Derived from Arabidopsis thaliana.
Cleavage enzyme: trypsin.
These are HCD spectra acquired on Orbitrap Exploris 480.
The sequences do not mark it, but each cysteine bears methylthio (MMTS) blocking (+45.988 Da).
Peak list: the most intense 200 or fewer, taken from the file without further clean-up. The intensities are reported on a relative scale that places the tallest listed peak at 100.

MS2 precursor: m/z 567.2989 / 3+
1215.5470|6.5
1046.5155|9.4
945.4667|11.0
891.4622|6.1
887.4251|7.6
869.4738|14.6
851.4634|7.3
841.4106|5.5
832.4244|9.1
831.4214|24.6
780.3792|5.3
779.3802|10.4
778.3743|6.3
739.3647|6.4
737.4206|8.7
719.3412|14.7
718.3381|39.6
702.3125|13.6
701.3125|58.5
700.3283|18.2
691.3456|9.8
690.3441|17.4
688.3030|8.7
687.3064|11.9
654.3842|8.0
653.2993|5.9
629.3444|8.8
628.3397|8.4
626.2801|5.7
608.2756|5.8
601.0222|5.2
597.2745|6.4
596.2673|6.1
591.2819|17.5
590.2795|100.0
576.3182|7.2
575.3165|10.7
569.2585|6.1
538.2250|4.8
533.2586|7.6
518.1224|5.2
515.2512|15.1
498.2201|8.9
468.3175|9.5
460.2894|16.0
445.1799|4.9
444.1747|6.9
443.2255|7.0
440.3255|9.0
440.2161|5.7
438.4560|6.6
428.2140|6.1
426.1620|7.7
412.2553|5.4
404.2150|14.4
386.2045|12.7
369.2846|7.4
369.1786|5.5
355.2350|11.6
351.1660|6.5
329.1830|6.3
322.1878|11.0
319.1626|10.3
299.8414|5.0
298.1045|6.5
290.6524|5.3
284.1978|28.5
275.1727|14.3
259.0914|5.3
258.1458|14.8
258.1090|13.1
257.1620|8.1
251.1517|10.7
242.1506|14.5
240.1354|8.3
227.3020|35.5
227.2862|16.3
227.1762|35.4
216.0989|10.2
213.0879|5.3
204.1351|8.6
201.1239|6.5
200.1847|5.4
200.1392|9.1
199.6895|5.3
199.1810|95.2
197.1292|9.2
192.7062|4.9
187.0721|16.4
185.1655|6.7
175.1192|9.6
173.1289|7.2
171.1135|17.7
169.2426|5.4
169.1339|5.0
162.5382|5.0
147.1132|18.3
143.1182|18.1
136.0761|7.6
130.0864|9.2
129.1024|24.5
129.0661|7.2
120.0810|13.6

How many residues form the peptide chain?
16 residues.

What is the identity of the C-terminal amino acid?
Residue: lysine (K).

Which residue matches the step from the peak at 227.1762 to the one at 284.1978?
For a gap of 57.0216, the match is glycine (G), with residue mass 57.0215.

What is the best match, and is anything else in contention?
1. LIGLAGETNIQGEEQK (prob. 99%)

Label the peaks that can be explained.
147.1132 (y1 +K), 275.1727 (y2 +Q), 404.2150 (y3 +E), 533.2586 (y4 +E), 590.2795 (y5 +G), 718.3381 (y6 +Q), 831.4214 (y7 +I), 945.4667 (y8 +N), 1046.5155 (y9 +T), 227.1762 (b2 +LI), 284.1978 (b3 +G), 468.3175 (b5 +LA), 654.3842 (b7 +GE), 869.4738 (b9 +TN), 129.1024 (y1-18), 130.0864 (y1-17), 257.1620 (y2-18), 258.1458 (y2-17), 386.2045 (y3-18), 515.2512 (y4-18), 700.3283 (y6-18), 701.3125 (y6-17), 1215.5470 (y11-17), 608.2756 (y11-17(2+)), 737.4206 (b8-18), 851.4634 (b9-18), 199.1810 (a2), 440.3255 (a5), 129.0661 (int(AG)), 143.1182 (int(IG-28)), 171.1135 (int(IG)), 187.0721 (int(GE)), 216.0989 (int(TN)), 242.1506 (int(IQ)), 258.1090 (int(EQ)), 259.0914 (int(EE)), 329.1830 (int(TNI)), 355.2350 (int(IGLA)), 428.2140 (int(IQGE)), 444.1747 (int(QGEE)), 200.1847 (a2 M+1), 591.2819 (y5 M+1), 702.3125 (y6-17 M+1), 719.3412 (y6 M+1), 832.4244 (y7 M+1)

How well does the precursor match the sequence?
Using the theoretical m/z of 567.3002, one obtains an error of -2.3 ppm.

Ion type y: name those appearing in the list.
y1, y2, y3, y4, y5, y6, y7, y8 and y9.